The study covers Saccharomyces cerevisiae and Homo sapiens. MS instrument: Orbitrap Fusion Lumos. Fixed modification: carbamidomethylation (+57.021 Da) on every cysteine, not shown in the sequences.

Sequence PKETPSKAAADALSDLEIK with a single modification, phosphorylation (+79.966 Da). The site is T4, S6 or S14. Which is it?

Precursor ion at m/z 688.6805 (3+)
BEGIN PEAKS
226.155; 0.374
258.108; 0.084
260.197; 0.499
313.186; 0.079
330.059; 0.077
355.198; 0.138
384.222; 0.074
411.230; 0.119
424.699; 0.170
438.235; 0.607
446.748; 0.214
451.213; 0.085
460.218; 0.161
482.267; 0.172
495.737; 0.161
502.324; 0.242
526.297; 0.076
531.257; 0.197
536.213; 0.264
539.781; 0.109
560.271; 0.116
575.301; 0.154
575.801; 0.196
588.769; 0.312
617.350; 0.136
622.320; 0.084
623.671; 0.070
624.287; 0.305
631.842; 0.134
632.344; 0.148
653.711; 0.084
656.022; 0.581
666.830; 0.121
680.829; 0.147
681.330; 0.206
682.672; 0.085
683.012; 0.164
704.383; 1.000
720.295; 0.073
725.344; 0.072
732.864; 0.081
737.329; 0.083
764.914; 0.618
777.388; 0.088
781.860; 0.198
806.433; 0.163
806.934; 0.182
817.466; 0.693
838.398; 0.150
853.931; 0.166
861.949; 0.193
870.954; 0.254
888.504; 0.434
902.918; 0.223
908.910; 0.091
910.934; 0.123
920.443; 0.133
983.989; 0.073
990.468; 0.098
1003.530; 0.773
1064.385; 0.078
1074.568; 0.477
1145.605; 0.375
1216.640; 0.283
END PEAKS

So it is T4: PKET(ph)PSKAAADALSDLEIK. The site that agrees with b4 at 536.213 and y15++ at 764.914 is T4 and not S6. The ions y6 at 704.383, y7 at 817.466 and y9 at 1003.530 fit T4 and not S14.

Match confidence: very high, 99%
Peak labels: 226.155 (b2), 258.108 (int AAD), 260.197 (y2), 313.186 (int PSK), 355.198 (b3), 384.222 (int PSKA), 411.230 (b8-H3PO4++), 424.699 (b7++), 438.235 (b4-H3PO4), 446.748 (b9-H3PO4++), 451.213 (b8-H2O++), 460.218 (b8++), 482.267 (b10-H3PO4++), 495.737 (b9++), 502.324 (y4), 526.297 (int PSKAAA), 531.257 (b10++), 536.213 (b4), 539.781 (b11-H3PO4++), 575.301 (b12-H3PO4++), 575.801 (b12-H3PO4++ 13C), 588.769 (b11++), 617.350 (y5), 622.320 (b6-H3PO4), 624.287 (b12++), 631.842 (b13-H3PO4++), 632.344 (b13-H3PO4++ 13C), 656.022 (parent-H3PO4+++), 680.829 (b13++), 681.330 (b13++ 13C), 682.672 (parent-H2O+++), 683.012 (parent-H2O+++ 13C), 704.383 (y6), 720.295 (b6), 732.864 (b15-H3PO4++), 764.914 (y15++), 781.860 (b15++), 806.433 (y16-H3PO4++), 806.934 (y16-H3PO4++ 13C), 817.466 (y7), 838.398 (b16++), 853.931 (b17-H3PO4++), 870.954 (y17-H3PO4++), 888.504 (y8), 902.918 (b17++), 910.934 (y17-H2O++), 983.989 (y18++), 990.468 (b9), 1003.530 (y9), 1074.568 (y10), 1145.605 (y11), 1216.640 (y12)